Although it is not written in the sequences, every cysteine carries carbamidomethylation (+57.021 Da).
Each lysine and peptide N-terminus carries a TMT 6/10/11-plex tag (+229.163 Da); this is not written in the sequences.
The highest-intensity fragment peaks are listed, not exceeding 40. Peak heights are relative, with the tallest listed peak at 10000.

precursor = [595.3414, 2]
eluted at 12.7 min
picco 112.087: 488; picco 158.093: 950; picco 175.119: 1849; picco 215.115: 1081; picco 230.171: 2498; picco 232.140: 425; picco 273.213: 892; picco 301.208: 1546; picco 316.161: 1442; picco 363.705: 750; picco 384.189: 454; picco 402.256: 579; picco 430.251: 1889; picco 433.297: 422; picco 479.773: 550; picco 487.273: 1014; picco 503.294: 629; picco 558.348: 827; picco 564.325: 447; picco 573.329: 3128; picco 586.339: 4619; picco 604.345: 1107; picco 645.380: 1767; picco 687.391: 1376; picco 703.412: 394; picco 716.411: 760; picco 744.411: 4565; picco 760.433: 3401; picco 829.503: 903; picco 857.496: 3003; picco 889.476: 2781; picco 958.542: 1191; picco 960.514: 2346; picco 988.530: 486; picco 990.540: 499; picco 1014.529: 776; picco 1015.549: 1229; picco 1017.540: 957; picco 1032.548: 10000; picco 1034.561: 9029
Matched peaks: y(1) 175.119 | y(2) 232.140 | y(5) 503.294 | y(6) 604.345 | y(7) 703.412 | y(8) 760.433 | y(9) 889.476 | b(1) 301.208 | b(2) 430.251 | b(3) 487.273 | b(4) 586.339 | b(5) 687.391 | b(6) 744.411 | b(7) 857.496 | b(8) 958.542 | y(1)-NH3 158.093 | y(2)-NH3 215.115 | y(3)-NH3 316.161 | a(1) 273.213 | a(2) 402.256 | a(4) 558.348 | a(6) 716.411 | a(7) 829.503 | imm. R-NH3 112.087 | tag ion 230.171
Proposed peptide: AEGVTGLTGR
Chance of being right: 0.99
PTMs: only the fixed ones
Chemical formula: C47[13C]4H89N14[15N]O17
Error: +1.4 ppm
Cleavages seen: 9 of 9
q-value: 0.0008
Source protein: G8 domain-containing protein (CHLRE_06g279700v5, A0A2K3DPJ3)
Species: Chlamydomonas reinhardtii
Neutral mass: 1188.668 Da

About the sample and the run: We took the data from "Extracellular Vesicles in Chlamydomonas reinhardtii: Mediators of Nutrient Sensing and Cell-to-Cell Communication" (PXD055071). The specimen is from Chlamydomonas reinhardtii. Conditions of this sample: material: extracellular vesicles from culture medium. Digested with trypsin. These are HCD spectra acquired on Orbitrap Fusion.